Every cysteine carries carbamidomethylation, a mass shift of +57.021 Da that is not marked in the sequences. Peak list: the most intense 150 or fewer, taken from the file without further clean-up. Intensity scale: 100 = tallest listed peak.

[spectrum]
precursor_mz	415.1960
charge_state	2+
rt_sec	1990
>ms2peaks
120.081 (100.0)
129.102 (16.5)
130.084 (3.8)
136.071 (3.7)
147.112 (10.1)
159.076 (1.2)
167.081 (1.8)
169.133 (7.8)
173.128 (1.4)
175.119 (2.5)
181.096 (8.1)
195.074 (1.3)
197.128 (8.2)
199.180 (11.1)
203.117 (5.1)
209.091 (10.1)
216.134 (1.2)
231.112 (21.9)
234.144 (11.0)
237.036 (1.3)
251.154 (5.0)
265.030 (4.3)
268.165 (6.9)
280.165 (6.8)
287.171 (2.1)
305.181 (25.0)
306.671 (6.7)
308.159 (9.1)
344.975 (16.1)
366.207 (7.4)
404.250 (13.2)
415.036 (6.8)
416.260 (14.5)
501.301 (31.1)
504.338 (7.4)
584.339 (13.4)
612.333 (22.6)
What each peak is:
y1: 147.11
y2: 234.14
y3: 305.18
y4: 404.25
y5: 501.30
y5(2+): 251.15
y1-18: 129.10
y1-17: 130.08
y2-18: 216.13
y3-18: 287.17
y6-98: 584.34
b2-98: 231.11
precursor-98(2+): 366.21
int AS: 159.08
int PV-28: 169.13
int PV: 197.13
int PVA: 268.17
immonium F: 120.08
Best match: FT(+79.97)PVASK (very strong)
Calculated mass: 828.3783 Da
Mass error: -1.0 ppm
Share of listed intensity explained: 67%
Protein: Zyxin (ZYX, Q15942)
Location: 273-279
Protein's organism: Homo sapiens
Observed mass: 828.377 Da

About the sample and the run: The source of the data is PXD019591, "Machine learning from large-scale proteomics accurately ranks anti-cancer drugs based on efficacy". In terms of species, the sample is from Homo sapiens. Recorded for this sample: material: cancer cell line. Peptides were produced with trypsin as the protease. MS instrument: Q Exactive Plus.